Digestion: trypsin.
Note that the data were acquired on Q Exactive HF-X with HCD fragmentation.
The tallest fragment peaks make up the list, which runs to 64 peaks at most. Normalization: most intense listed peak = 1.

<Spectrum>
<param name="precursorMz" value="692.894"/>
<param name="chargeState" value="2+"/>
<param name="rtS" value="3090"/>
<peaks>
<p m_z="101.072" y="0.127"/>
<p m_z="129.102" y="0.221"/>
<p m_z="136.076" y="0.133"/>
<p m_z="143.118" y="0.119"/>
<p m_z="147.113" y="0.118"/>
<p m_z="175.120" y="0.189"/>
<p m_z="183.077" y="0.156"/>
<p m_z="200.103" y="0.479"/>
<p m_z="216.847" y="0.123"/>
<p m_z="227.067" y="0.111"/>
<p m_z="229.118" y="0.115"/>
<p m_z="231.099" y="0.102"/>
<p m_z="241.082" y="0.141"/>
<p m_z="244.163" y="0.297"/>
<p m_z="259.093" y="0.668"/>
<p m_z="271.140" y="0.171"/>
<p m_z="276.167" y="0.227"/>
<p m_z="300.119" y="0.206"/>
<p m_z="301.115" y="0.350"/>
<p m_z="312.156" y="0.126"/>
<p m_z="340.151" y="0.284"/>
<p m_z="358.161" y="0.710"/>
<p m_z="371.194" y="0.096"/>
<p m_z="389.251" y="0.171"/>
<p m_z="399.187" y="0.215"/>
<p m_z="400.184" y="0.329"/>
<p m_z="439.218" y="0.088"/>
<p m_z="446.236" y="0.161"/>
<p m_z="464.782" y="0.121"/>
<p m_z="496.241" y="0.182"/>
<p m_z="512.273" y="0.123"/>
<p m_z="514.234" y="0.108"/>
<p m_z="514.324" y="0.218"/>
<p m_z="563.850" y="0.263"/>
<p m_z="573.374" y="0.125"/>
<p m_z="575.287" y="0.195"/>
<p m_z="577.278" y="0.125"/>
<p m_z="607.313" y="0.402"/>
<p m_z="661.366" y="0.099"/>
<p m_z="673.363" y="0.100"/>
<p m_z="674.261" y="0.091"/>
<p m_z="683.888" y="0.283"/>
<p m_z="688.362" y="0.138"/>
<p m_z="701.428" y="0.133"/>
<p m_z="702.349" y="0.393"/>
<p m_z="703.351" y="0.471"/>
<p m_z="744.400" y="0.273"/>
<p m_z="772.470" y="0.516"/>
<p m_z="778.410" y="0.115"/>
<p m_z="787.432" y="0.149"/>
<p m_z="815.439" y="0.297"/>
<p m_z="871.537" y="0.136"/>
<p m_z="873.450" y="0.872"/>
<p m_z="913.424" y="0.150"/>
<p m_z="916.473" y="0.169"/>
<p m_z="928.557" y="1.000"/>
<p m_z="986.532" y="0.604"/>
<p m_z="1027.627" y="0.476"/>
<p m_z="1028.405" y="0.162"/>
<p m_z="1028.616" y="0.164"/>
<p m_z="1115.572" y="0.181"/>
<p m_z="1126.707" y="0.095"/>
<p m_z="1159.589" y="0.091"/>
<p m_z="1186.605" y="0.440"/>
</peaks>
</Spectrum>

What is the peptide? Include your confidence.
EEVVGVAQAINKK
Confidence: 0.99

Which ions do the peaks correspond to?
928.56 [y_9], 358.16 [b_3], 259.09 [b_2], 772.47 [y_7], 1027.63 [y_10], 340.15 [b_3-H2O], 683.89 [precursor-H2O++], 563.85 [y_11++], 129.10 [y_1-H2O], 496.24 [b_5-H2O], 389.25 [y_3], 241.08 [b_2-H2O], 871.54 [y_8], 701.43 [y_6], 101.07 [immonium Q], 573.37 [y_5], 464.78 [y_9++], 147.11 [y_1], 231.10 [a_2], 439.22 [b_4-H2O]
Likely co-fragmented peptide: AQAELEAQELQR, charge 2, m/z 693.36; its peaks: 175.12 [y_1], 200.10 [b_2], 271.14 [b_3], 400.18 [b_4], 673.36 [y_5], 744.40 [y_6], 986.53 [y_8], 1115.57 [y_9], 1186.61 [y_10]